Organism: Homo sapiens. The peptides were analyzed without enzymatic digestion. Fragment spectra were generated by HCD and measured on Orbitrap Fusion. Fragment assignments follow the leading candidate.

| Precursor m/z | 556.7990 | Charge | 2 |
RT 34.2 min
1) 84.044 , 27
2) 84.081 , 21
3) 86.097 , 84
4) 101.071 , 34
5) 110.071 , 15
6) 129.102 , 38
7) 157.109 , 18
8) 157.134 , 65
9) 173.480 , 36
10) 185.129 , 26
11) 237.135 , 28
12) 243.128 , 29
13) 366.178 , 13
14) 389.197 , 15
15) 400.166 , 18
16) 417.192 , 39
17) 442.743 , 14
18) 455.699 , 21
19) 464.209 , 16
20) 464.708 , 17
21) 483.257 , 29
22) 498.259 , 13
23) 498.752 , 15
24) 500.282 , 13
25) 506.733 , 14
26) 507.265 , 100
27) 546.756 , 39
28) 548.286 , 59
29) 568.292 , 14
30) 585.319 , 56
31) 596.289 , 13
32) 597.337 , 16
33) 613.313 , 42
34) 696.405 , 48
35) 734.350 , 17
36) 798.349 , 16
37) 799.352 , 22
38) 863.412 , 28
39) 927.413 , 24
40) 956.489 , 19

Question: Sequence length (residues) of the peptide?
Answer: Peptide length = 9 residues.

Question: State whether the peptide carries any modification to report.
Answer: No.

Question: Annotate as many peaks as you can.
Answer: y4 at 500.282 | y6 +PV at 696.405 | y8 +ME at 956.489 | b3 +RME at 417.192 | b5 +PV at 613.313 | b8++ +PRE at 498.259 | y4-NH3 at 483.257 | b3-NH3 at 400.166 | b5-NH3 at 596.289 | a3 at 389.197 | a5 at 585.319 | parent-NH3++ at 548.286 | Imm-E-H2O at 84.044

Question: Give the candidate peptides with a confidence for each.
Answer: RMEPVPREV - confident, 99%

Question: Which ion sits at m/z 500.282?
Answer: The peak at m/z 500.282 is assigned to y4, which represents the last 4 residues (PREV), charge 1+.

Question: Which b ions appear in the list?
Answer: b3, b5 and b8.

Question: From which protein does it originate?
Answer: UDP-N-acetylhexosamine pyrophosphorylase (UAP1, Q16222), residues 68 to 76.

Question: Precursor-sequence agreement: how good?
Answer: Using the theoretical m/z of 556.7977, one obtains an error of +2.4 ppm.